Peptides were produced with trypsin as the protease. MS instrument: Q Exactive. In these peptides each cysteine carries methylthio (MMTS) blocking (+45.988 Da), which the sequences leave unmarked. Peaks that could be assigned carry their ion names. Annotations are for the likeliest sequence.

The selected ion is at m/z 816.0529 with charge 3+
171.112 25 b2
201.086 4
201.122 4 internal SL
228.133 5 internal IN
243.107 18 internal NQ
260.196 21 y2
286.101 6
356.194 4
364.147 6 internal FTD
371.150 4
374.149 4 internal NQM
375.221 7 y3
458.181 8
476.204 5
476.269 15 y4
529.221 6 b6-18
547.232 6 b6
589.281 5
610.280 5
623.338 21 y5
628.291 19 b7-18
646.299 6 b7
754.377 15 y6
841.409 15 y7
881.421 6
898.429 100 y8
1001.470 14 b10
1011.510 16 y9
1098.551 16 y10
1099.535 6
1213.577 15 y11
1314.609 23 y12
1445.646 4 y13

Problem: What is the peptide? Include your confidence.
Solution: AVSDSSVINQMTDSLGSMFTDIK 99%

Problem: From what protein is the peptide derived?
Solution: Protein transport protein SFT1 (SFT1, P43682), residues 38 to 60.

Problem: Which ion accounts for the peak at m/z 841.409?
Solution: Ion: y7. m/z: 841.409. Corresponds to the last 7 residues (SMFTDIK), charge 1+.

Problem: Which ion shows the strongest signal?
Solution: Ion: y8. m/z: 898.429. Corresponds to the last 8 residues (GSMFTDIK), charge 1+.

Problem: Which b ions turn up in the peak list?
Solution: b2, b6, b7 and b10.